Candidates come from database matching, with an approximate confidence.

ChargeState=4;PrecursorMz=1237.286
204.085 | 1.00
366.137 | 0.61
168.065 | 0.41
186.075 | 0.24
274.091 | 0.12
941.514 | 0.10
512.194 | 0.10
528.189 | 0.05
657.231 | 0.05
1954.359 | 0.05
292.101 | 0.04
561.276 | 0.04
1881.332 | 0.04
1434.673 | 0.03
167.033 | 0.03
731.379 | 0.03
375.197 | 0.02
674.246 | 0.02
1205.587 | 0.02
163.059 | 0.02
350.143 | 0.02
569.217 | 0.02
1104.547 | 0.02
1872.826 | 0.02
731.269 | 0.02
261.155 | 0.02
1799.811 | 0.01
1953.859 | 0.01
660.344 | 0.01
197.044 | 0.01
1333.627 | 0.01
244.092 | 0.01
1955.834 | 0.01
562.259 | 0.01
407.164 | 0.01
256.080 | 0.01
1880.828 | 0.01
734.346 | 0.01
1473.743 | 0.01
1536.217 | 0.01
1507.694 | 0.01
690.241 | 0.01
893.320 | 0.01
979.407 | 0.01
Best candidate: not identified
Neutral mass: 4945.115 Da

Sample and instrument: Cleavage enzyme: trypsin. Fragmentation by HCD.